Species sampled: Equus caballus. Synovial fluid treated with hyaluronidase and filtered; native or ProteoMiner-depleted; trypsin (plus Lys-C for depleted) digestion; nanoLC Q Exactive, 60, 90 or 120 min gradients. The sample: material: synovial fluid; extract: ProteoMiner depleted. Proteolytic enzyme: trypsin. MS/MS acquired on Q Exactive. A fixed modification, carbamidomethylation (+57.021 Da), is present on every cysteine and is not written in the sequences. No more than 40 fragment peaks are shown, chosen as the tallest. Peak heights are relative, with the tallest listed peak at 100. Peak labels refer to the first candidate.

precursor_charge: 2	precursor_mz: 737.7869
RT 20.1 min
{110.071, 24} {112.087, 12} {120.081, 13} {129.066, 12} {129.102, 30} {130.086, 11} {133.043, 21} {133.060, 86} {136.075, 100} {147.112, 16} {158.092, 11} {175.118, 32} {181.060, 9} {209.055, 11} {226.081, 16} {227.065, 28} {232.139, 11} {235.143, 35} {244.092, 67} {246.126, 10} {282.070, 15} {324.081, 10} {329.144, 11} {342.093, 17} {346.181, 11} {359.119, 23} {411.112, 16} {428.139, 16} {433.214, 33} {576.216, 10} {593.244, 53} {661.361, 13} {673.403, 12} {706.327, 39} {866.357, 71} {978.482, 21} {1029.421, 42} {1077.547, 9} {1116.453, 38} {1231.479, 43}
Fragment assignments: 175.118 = y1 +R, 232.139 = y2 +G, 346.181 = y3 +N, 433.214 = y4 +S, 593.244 = y5 +C, 706.327 = y6 +L, 866.357 = y7 +C, 1029.421 = y8 +Y, 1116.453 = y9 +S, 1231.479 = y10 +D, 244.092 = b2 +DQ, 359.119 = b3 +D, 158.092 = y1-NH3, 576.216 = y5-NH3, 226.081 = b2-H2O, 227.065 = b2-NH3, 342.093 = b3-NH3, 428.139 = b4-H2O, 112.087 = R-NH3 immonium, 133.043 = C(cam) immonium, 136.075 = Y immonium
Peptide call: DQDSYCLCSNGR
Confidence in the match: 99%
Formula: C56H87N19O24S2; Calculated mass: 1473.5613 Da; Intensity explained: 66%; Source protein: Alpha-2-macroglobulin (A2M, F6QAD8)